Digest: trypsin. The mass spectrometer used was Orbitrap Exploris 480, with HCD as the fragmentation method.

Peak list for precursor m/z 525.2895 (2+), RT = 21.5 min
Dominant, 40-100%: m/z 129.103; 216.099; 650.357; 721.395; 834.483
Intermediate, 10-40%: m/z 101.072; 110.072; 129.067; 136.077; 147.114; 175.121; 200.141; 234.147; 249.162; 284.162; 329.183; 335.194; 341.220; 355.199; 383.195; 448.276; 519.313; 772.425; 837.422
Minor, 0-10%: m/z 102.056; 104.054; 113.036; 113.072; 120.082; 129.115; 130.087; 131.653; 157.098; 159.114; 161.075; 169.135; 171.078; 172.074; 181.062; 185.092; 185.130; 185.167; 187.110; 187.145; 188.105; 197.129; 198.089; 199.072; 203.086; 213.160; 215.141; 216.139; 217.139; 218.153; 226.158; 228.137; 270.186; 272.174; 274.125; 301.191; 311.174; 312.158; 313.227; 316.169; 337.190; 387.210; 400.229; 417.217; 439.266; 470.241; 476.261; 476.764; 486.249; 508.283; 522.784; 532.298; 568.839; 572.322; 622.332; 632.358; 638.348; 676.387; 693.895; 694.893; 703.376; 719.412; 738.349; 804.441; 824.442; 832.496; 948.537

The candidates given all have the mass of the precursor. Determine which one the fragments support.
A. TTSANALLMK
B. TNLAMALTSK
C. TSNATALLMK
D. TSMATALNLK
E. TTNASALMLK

TNLAMALTSK, labeled B. The number of matched b and y ions is 3 for A, 11 for B, 3 for C, 2 for D and 2 for E.

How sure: very high
Interpreted peaks:
104.05,immonium M
129.10,y1-H2O
130.09,y1-NH3
147.11,y1
185.13,int. LA
187.15,int. LT-CO
188.11,a2
197.13,int. LT-H2O
198.09,b2-H2O
199.07,b2-NH3
200.14,int. NL-CO
203.09,int. AM
215.14,int. LT
216.10,b2
216.14,y2-H2O
228.14,int. NL
234.15,y2
274.13,int. AMA
301.19,a3
311.17,b3-H2O
312.16,b3-NH3
316.17,int. LAM
329.18,b3
335.19,y3
383.20,b4-NH3
387.21,int. LAMA
400.23,b4
417.22,int. MALT
448.28,y4
519.31,y5
632.36,y6-H2O
650.36,y6
703.38,y7-H2O
721.40,y7
834.48,y8
948.54,y9